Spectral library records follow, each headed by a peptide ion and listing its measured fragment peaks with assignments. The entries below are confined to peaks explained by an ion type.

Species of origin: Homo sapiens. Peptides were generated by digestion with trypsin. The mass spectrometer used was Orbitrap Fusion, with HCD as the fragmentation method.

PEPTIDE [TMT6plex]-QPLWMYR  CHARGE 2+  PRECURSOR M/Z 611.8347
104.053/7.9% (M immonium)
112.087/3.8% (R-NH3 immonium)
136.076/19.4% (Y immonium)
158.092/5.0% (y1-NH3)
159.092/13.1% (W immonium)
175.119/39.7% (y1)
211.144/3.2% (int. PL)
230.170/42.8% (tag ion)
321.155/17.3% (y2-NH3)
330.234/31.3% (a1)
338.183/4.0% (y2)
358.229/66.6% (b1)
397.224/8.0% (int. PLW)
452.197/4.8% (y3-NH3)
455.282/3.8% (b2)
469.223/3.4% (y3)
528.262/4.6% (int. PLWM)
540.370/3.5% (a3)
568.366/26.3% (b3)
603.320/10.8% (p-NH3++)
638.275/5.0% (y4-NH3)
655.303/7.5% (y4)
726.453/7.4% (a4)
754.446/31.6% (b4)
848.413/8.9% (y6-NH3)
865.440/100.0% (y6)
885.486/30.5% (b5)
1048.546/7.4% (b6)
Match probability: 99%

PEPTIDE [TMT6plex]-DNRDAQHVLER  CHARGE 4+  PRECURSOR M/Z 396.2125
101.071/1.3% (Q immonium)
110.071/100.0% (H immonium)
158.092/2.4% (y1-NH3)
175.119/14.5% (y1)
230.170/14.0% (tag ion)
287.135/2.2% (y2-NH3)
304.162/4.0% (y2)
327.190/1.7% (y5++)
345.197/12.4% (b1)
365.687/5.2% (b4++)
375.207/2.4% (y9+++)
382.210/2.0% (y6-H2O++)
386.179/1.8% (int. NRD)
400.218/1.5% (y3-NH3)
401.206/3.7% (b5++)
417.245/19.5% (y3)
459.242/1.8% (b2)
465.236/17.3% (b6++)
516.314/11.1% (y4)
533.766/5.1% (b7++)
653.373/1.5% (y5)
713.341/1.6% (b4-NH3)
801.403/1.4% (b5)
929.466/3.3% (b6)
Match probability: 99%

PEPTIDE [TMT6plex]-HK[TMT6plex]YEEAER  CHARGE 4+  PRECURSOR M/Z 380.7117
102.055/12.5% (E immonium)
110.071/12.2% (H immonium)
112.087/2.2% (R-NH3 immonium)
136.076/73.9% (Y immonium)
158.092/6.2% (y1-NH3)
173.092/3.4% (int. EA-CO)
175.119/30.7% (y1)
183.076/2.0% (int. EA-H2O)
184.118/49.8% (b1++)
201.087/5.3% (int. EA)
230.170/100.0% (tag ion)
242.167/2.1% (b2+++)
286.151/4.1% (y2-H2O)
287.135/4.9% (y2-NH3)
304.161/10.9% (y2)
339.234/7.8% (a1)
339.534/2.3% (b4+++)
358.170/2.7% (y3-NH3)
362.747/83.5% (b2++)
367.229/24.9% (b1)
375.198/28.6% (y3)
444.278/12.6% (b3++)
486.231/11.8% (y4-H2O)
504.241/24.0% (y4)
508.800/9.1% (b4++)
615.273/16.1% (y5-H2O)
633.284/18.8% (y5)
796.348/3.9% (y6)
Match probability: 99%

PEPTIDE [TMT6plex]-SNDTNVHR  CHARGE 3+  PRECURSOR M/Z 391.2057
110.071/88.2% (H immonium)
112.087/9.5% (R-NH3 immonium)
156.592/7.5% (y2++)
158.092/10.3% (y1-NH3)
175.119/70.3% (y1)
230.170/47.9% (tag ion)
289.207/7.7% (a1)
295.151/13.3% (y2-NH3)
312.178/40.0% (y2)
317.202/24.0% (b1)
403.248/14.5% (a2)
411.246/29.1% (y3)
431.245/56.7% (b2)
508.262/11.1% (y4-NH3)
525.289/29.4% (y4)
546.272/100.0% (b3)
629.309/9.1% (b4-H2O)
647.320/13.3% (b4)
761.363/12.8% (b5)
Match probability: 99%